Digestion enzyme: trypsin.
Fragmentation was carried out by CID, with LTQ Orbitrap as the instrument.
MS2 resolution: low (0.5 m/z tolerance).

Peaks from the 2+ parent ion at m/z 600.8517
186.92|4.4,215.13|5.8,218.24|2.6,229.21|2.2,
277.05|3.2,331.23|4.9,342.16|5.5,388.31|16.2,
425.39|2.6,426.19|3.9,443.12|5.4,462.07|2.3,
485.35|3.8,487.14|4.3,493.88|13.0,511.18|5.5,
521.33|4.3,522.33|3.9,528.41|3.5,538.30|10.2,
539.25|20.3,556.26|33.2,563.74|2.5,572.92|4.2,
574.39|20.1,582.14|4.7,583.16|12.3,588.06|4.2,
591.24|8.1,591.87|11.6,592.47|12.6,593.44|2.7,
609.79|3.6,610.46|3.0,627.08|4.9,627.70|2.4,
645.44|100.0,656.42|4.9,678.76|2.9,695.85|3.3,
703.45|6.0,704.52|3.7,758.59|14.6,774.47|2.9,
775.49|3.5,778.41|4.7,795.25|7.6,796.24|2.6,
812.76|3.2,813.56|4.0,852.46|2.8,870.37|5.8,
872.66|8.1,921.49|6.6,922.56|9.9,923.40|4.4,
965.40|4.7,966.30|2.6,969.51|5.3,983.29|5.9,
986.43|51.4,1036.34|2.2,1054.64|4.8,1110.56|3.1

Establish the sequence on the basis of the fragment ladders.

The neutral mass is 1199.689 Da for the 2+ precursor at m/z 600.8517.

Starting from water plus a proton (19.018), the y series reads from the C-terminus:
y2 218.24: +199.22 = a gap that may be A + K/Q (this step gives no order)
y3 331.23: +112.99 = L/I
y4 388.31: +57.08 = G
y(n) 574.39: +186.08 = a gap that may be W, or A + D, or E + G, or S + V (this step gives no order)
y(n) 645.44: +71.05 = A
y(n) 758.59: +113.15 = L/I
y(n) 872.66: +114.07 = N
y(n) 986.43: +113.77 = N
The gap from the last y ion to the whole peptide (MH+) is 214.27, which corresponds to a gap that may be D + V, or L/I + T (this step gives no order)

Series: b; read from: N-terminus; start: a proton (1.007):
b2 215.13: +214.12 = a gap that may be D + V, or L/I + T (this step gives no order)
b4 443.12: +227.99 = a gap that may be D + L/I, or E + V, or M + P, or N + N (this step gives no order)
b5 556.26: +113.14 = L/I
b(n) 813.56: +257.30 = a gap that may be A + W, or C(+57.02) + P, or E + K/Q, or R + T (this step gives no order)
b(n) 870.37: +56.81 = G
b(n) 1054.64: +184.27 = a gap that may be A + L/I, or P + S (this step gives no order)
From the last b ion to the whole peptide (MH+ - H2O): 128.05 = K/Q

Joining the ladders at b 1054.64 and y 218.24: 71.18 = A

Partial sequence: {214.12}NNLA{186.08}GLA(K/Q). Each L may be isoleucine.

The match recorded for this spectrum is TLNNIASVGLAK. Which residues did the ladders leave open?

TL weighs 214.132, for the gap of 214.12.
SV weighs 186.100, for the gap of 186.08.
Total: 1199.687 Da calculated, 1199.689 Da from the precursor.

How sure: 99%
Peak assignments:
b2: 215.13
y2: 218.24
y3: 331.23
y4: 388.31
b4-NH3: 426.19
b4: 443.12
y10++: 493.88
a5: 528.41
b5-H2O: 538.30
b5-NH3: 539.25
b5: 556.26
y6: 574.39
parent-H2O++: 591.87
y7: 645.44
y8: 758.59
b8: 813.56
b9-H2O: 852.46
b9: 870.37
y9: 872.66
y10-NH3: 969.51
y10: 986.43
b11: 1054.64